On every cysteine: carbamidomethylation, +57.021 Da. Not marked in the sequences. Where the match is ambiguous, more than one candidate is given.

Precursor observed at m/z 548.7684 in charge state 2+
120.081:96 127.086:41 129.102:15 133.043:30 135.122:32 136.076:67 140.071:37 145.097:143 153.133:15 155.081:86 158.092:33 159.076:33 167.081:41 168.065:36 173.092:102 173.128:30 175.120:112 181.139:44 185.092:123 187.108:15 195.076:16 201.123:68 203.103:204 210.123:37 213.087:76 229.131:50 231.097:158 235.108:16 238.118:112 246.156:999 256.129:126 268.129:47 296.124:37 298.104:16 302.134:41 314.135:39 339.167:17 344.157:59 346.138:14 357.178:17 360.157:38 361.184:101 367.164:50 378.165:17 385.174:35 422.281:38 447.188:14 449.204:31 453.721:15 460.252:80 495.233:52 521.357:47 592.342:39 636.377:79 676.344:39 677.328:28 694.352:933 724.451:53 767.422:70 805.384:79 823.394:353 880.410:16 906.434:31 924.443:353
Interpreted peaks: imm. F (120.081) | a_2 (145.097) | b_2-H2O (155.081) | y_1-NH3 (158.092) | b_2 (173.092) | y_1 (175.120) | TT-H2O internal (185.092) | SV internal (187.108) | TT internal (203.103) | TE-H2O internal (213.087) | y_2-NH3 (229.131) | TE internal (231.097) | FS internal (235.108) | y_2 (246.156) | b_3-H2O (256.129) | SVD internal (302.134) | y_6-NH3++ (339.167) | y_3-NH3 (344.157) | TEF-H2O internal (360.157) | y_3 (361.184) | TEF internal (378.165) | b_4-H2O (385.174) | FSVD internal (449.204) | y_8-H2O++ (453.721) | y_4 (460.252) | y_6-H2O (676.344) | y_6-NH3 (677.328) | y_6 (694.352) | y_7-H2O (805.384) | y_7 (823.394) | y_8-H2O (906.434) | y_8 (924.443)
Candidates:
* ATTEFSVDAR [99%]
PTMs: none; Molecular formula: C46H73N13O18; Calculated monoisotopic mass: 1095.5197 Da; Precursor error: +2.4 ppm; Explained intensity: 78%; From protein: Filamin-A (FLNA, P21333); Location: 1274-1283; Taxon: Homo sapiens

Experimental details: In terms of species, the sample is from Homo sapiens. Recorded for this sample: strain: HCA2-hTert; material: primary fibroblasts; genotype: wild type; treatment: heavy SILAC labeling (13C6 Arg, 13C6 Lys); time: 4 days of labeling; medium: SILAC MEM with 15% dialyzed FBS; setting: confluent quiescent culture. Fragmented using HCD.